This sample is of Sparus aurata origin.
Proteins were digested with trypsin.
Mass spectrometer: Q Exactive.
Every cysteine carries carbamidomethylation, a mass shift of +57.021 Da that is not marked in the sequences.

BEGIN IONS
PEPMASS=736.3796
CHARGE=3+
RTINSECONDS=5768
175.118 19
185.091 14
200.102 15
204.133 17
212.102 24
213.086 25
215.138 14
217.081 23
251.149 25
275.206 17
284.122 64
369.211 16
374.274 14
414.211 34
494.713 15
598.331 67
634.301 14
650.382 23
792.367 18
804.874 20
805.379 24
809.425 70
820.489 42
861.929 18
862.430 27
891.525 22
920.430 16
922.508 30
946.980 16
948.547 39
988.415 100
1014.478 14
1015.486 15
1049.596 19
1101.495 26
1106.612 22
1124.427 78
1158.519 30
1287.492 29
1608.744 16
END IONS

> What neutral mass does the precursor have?
2206.117 Da, found by subtracting 1.00728 from the m/z and multiplying the difference by 3.

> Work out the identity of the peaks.
y2 275.206
y3 374.274
y5 650.382
y7 820.489
y8 891.525
y9 948.547
y10 1049.596
y11 1106.612
b2 217.081
b8 988.415
b8²⁺ 494.713
b9 1101.495
b10 1158.519

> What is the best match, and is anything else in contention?
TDELREEDIGTGAGLFEVKK
Confidence in the match: near certain

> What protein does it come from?
T-complex protein 1 subunit gamma (CCT3, A0A671URF2), residues 334 to 353.

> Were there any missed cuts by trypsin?
2 missed: after R5 and K19.